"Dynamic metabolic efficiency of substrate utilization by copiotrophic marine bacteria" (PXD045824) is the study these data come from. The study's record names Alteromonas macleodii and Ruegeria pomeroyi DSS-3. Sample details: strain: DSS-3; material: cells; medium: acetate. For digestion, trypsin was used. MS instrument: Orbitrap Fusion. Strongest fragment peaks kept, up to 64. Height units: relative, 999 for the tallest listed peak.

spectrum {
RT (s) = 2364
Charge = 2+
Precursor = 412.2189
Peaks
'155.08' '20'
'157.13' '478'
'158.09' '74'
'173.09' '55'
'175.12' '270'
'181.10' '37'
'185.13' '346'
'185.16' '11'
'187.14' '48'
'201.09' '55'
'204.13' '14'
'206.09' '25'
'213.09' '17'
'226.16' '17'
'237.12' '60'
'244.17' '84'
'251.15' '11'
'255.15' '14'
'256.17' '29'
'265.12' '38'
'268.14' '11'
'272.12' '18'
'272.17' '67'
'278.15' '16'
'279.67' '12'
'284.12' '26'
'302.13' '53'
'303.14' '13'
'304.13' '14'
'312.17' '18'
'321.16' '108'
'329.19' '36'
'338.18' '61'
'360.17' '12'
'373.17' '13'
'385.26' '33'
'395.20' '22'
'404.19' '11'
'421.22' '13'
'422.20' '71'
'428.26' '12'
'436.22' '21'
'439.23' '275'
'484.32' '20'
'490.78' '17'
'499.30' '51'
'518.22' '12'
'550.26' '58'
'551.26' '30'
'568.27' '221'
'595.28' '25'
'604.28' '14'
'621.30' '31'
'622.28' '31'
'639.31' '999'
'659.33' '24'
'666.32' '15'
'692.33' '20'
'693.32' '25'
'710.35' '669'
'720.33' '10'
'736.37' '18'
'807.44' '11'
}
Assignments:
* 157.13 = a2
* 158.09 = y1-NH3
* 173.09 = int. AE-CO
* 175.12 = y1
* 185.13 = b2
* 201.09 = int. AE
* 237.12 = int. TY-CO
* 256.17 = b3
* 265.12 = int. TY
* 272.12 = int. AAE
* 284.12 = int. AET-H2O
* 302.13 = int. AET
* 321.16 = y2-NH3
* 338.18 = y2
* 373.17 = int. AAET
* 421.22 = y3-H2O
* 422.20 = y3-NH3
* 439.23 = y3
* 550.26 = y4-H2O
* 568.27 = y4
* 621.30 = y5-H2O
* 622.28 = y5-NH3
* 639.31 = y5
* 692.33 = y6-H2O
* 693.32 = y6-NH3
* 710.35 = y6
Peptide call: LAAETYR, probability 99%
Mods: none | Elemental formula: C36H58N10O12 | Precursor error: -0.4 ppm | Cleavages seen: 6 of 6 | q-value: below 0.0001 | Stretches of unproven order: none